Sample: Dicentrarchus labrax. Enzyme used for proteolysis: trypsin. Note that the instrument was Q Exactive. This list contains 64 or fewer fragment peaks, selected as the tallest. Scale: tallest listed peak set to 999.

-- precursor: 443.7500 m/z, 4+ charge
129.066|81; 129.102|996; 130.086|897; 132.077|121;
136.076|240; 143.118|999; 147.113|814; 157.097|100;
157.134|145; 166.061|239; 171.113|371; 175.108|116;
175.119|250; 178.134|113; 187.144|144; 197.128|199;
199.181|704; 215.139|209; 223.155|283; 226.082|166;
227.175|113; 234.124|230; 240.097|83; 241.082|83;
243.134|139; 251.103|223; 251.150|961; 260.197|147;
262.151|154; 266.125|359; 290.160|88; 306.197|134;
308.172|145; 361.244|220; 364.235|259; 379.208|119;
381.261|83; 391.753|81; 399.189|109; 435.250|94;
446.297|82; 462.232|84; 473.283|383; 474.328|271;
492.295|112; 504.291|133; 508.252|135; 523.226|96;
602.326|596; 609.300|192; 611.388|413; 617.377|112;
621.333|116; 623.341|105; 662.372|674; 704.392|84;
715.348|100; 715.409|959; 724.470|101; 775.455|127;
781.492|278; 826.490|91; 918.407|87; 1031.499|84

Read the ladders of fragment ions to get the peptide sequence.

The precursor at m/z 443.7500 with charge 4+ has a neutral mass of 1770.971 Da.

The y ladder begins at 19.018 (water plus a proton) and is read from the C-terminus:
y1 147.113: +128.095 = K
y2 260.197: +113.084 = L/I
y3 361.244: +101.047 = T
y4 474.328: +113.084 = L/I
y5 611.388: +137.060 = H
y6 724.470: +113.082 = L/I
y7 781.492: +57.022 = G
Whole peptide (MH+) minus the last y ion: 990.49 = a gap (residues unknown)

From the N-terminus, the b series, with one proton (1.007) as its origin:
b2 227.175: +226.168 = maybe L/I + L/I
b3 364.235: +137.060 = H
b4 492.295: +128.060 = Q
b5 621.333: +129.038 = E

Joining the ladders at b 621.333 and y 781.492: 370.16 = a gap (residues unknown)

What the steps support is [226.168 Da]HQE[370.16 Da]GLHLTLK; they leave the rest open. Read L as L or I.

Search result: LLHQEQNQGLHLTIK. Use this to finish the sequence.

226.168 Da is LL, whose residues add up to 226.168.
370.16 Da is QNQ, whose residues add up to 370.160.
The whole peptide comes to 1770.974 Da, against 1770.971 measured.

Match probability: 99%
Fragment annotation: {"129.102": "y1-H2O", "130.086": "y1-NH3", "147.113": "y1", "199.181": "a2", "611.388": "y5", "781.492": "y7", "474.328": "y4", "364.235": "b3", "361.244": "y3", "260.197": "y2", "308.172": "int GLH", "508.252": "int LHQE", "306.197": "y5^2", "379.208": "int LHQ", "621.333": "b5", "227.175": "b2", "492.295": "b4", "724.470": "y6", "523.226": "int HQEQ", "1031.499": "b9-NH3"}